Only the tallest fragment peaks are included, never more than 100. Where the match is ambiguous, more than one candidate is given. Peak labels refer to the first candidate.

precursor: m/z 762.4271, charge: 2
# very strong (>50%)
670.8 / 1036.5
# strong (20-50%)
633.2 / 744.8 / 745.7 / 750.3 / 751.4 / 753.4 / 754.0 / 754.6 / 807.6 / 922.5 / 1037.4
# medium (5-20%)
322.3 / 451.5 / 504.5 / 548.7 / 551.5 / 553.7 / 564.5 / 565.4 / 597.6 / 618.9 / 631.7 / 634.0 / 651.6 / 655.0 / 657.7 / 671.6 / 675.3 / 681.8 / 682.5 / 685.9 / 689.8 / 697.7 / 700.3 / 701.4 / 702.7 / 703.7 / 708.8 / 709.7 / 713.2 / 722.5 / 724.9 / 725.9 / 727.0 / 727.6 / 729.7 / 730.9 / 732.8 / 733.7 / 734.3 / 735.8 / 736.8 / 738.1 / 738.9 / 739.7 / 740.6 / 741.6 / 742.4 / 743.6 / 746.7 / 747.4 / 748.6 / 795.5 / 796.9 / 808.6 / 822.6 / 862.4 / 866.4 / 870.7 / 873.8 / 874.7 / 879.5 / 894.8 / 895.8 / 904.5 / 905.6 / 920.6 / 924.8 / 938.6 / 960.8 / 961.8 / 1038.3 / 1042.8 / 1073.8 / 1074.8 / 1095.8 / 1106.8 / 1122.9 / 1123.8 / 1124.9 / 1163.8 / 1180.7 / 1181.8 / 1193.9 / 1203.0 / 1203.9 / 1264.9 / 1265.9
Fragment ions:
ion	m/z
y12²⁺	670.8
prec-H2O²⁺	753.4
y10	1073.8
y10+i	1074.8
y9	960.8
b5	564.5
b3	322.3
b5+i	565.4
Sequence: ALHELSDKVEAAIK (0.99)
Chemical formula: C67H114N18O22 | Matched intensity: 12% | Measured neutral mass: 1522.840 Da | Residues whose order the peaks leave open: A1-L2, S6-K14

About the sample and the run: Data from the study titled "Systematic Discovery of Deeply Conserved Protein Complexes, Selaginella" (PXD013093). The origin of the sample is Selaginella moellendorffii. Recorded for this sample: run type: fraction series; material: green tissue; extract: native protein extract, size exclusion chromatography; fraction: SEC fraction 23. For digestion, trypsin was used. The measurements were made on Orbitrap Fusion Lumos. Fragments were measured at unit resolution, so match them within 0.5 m/z.